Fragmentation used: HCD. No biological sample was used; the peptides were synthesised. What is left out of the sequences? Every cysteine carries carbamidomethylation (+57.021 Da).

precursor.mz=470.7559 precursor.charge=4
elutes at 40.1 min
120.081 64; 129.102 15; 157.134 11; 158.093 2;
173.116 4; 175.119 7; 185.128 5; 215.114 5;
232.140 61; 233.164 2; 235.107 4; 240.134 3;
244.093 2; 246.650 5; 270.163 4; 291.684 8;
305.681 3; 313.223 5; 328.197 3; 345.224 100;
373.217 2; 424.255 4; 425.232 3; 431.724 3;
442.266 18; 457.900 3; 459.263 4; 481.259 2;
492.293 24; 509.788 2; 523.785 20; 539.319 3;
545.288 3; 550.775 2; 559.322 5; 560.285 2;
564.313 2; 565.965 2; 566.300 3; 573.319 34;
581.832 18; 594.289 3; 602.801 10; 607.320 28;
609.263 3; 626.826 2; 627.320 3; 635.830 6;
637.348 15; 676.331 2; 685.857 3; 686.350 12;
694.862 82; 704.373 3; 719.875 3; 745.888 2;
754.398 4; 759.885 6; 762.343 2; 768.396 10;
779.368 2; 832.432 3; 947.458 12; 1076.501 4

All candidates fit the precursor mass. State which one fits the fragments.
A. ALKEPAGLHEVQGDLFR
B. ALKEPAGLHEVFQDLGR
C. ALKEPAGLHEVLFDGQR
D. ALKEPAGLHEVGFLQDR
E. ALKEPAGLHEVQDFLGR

The answer is E, ALKEPAGLHEVQDFLGR. Match counts for b and y ions: 17 for A, 19 for B, 15 for C, 15 for D and 24 for E.

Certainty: 0.99
Peak annotations:
120.08 → Imm-F
157.13 → a2
158.09 → y1-NH3
173.12 → y3^2
175.12 → y1
185.13 → b2
215.11 → y2-NH3
232.14 → y2
244.09 → internal QD
246.65 → y4^2
270.16 → b5^2
305.68 → b6^2
313.22 → b3
328.20 → y3-NH3
345.22 → y3
424.26 → b4-H2O
425.23 → b12^3
442.27 → b4
459.26 → b9^2
492.29 → y4
523.79 → b10^2
539.32 → b5
550.78 → y9^2
564.31 → b11-H2O^2
565.97 → y15^3
566.30 → y15^3 13C
573.32 → b11^2
607.32 → y5
626.83 → y11-H2O^2
627.32 → y11-NH3^2
635.83 → y11^2
637.35 → b12^2
685.86 → b13-H2O^2
686.35 → b13-NH3^2
694.86 → b13^2
719.88 → y13^2
759.89 → b14-NH3^2
768.40 → b14^2